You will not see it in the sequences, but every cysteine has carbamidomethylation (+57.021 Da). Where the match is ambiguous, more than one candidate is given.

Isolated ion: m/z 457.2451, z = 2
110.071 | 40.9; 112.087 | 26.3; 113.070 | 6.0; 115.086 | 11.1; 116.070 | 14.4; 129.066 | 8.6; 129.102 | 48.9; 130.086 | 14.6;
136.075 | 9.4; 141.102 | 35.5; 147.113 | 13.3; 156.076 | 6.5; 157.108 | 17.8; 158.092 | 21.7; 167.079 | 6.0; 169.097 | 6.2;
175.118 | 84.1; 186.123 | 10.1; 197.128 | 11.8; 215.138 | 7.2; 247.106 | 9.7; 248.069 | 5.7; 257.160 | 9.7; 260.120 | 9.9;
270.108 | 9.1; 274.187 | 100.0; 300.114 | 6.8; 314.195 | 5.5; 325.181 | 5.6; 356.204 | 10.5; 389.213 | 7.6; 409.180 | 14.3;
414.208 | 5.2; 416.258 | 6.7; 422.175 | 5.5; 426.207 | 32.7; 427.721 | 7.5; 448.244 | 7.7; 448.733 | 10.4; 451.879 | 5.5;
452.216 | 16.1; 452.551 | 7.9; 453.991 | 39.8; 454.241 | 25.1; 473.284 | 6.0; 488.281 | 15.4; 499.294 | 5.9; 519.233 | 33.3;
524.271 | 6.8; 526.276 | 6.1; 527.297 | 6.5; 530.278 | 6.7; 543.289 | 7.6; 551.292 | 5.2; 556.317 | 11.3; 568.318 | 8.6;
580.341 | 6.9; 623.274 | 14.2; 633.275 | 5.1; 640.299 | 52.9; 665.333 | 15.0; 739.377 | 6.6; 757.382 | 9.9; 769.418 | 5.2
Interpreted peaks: 175.118 = y1, 274.187 = y2, 389.213 = y3, 488.281 = y4, 757.382 = y7, 426.207 = b4, 640.299 = b6, 739.377 = b7, 157.108 = y1-H2O, 158.092 = y1-NH3, 257.160 = y2-NH3, 409.180 = b4-NH3, 623.274 = b6-NH3, 448.244 = precursor-H2O++, 448.733 = precursor-NH3++, 270.108 = internal PGD, 112.087 = imm(R-NH3)
Suggested sequence: RPGDVN[Deamidated]VR 0.99
PTMs: deamidation on N6
Molecular formula: C37H64N14O13
Monoisotopic mass: 912.4777 Da
Explained intensity: 44%
Precursor neutral mass: 912.476 Da

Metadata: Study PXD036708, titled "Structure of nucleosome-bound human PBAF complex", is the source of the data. Biological source: Homo sapiens. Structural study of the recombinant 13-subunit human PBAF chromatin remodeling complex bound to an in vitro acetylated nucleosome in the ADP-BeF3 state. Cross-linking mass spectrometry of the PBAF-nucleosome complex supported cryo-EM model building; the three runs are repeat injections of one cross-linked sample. Conditions of this sample: strain: Expi293F; material: purified recombinant PBAF complex bound to acetylated nucleosome; treatment: DSS cross-linking with ADP-BeF3. Protein digestion was performed with trypsin. Note that the data were acquired on Q Exactive with HCD fragmentation.